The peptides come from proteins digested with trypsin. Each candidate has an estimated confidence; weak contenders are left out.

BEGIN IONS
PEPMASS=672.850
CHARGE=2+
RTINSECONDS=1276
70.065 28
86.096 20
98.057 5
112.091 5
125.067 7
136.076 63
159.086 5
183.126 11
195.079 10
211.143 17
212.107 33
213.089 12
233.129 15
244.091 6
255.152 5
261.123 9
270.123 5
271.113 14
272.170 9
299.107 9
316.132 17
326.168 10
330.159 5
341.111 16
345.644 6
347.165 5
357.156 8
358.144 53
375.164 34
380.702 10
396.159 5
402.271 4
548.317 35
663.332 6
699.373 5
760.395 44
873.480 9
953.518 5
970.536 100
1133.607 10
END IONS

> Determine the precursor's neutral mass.
That works out to 1343.685 Da: (m/z − 1.00728) × 2.

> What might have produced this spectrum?
1. NPYPLPDLYPR, 0.99

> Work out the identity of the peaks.
y2 +PR at 272.170; y4 +LY at 548.317; y5 +D at 663.332; y6 +P at 760.395; y6(2+) at 380.702; y7 +L at 873.480; y8 +P at 970.536; y9 +Y at 1133.607; b3 +NPY at 375.164; y8-17 at 953.518; b2-17 at 195.079; b3-18 at 357.156; b3-17 at 358.144; a3 at 347.165; int PL at 211.143; int PD at 213.089; int PY-28 at 233.129; int PY at 261.123; int LPD at 326.168; int PLPDLY at 699.373; imm. P at 70.065; imm. L/I at 86.096; imm. Y at 136.076

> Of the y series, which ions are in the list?
y2, y4, y5, y6, y7, y8 and y9.

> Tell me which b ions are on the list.
b3.